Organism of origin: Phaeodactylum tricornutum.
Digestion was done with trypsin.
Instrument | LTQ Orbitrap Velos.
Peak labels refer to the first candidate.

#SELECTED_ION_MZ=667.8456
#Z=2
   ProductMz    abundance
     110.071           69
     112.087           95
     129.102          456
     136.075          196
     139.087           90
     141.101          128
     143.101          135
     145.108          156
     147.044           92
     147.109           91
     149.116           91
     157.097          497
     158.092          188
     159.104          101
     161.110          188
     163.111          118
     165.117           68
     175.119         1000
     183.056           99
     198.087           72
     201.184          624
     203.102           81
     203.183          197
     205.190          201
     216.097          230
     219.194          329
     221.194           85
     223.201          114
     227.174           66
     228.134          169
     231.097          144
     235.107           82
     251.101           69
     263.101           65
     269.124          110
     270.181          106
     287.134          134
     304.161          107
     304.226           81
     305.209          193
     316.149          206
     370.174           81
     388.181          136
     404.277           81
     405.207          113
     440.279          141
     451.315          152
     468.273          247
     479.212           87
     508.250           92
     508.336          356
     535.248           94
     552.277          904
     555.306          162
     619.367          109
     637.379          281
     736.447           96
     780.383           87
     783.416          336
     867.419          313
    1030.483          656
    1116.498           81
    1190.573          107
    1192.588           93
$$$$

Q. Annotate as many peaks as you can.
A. y1+ = 175.119; y2+ = 304.161; y3+ = 405.207; y4+ = 552.277; y6+ = 780.383; y7+ = 867.419; b1+ = 468.273; b2+ = 555.306; b4+ = 783.416; y1-NH3+ = 158.092; y2-NH3+ = 287.134; y3-NH3+ = 388.181; y4-NH3+ = 535.248; a1+ = 440.279; internal SLD = 316.149; immonium R-NH3 = 112.087; immonium Y = 136.075; intact tag = 305.209

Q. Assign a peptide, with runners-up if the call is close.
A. {"[+304.2054]-YSLDFTQ[+0.9840]R": "secure"}

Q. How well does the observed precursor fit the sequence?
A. The error is -4.1 ppm relative to the theoretical m/z of 667.8483.

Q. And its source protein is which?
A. Argininosuccinate synthase (PTTT1_LOCUS7083, A0A8J9SPG7), residues 338 to 345.

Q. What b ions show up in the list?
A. b1, b2 and b4.

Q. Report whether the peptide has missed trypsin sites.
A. No.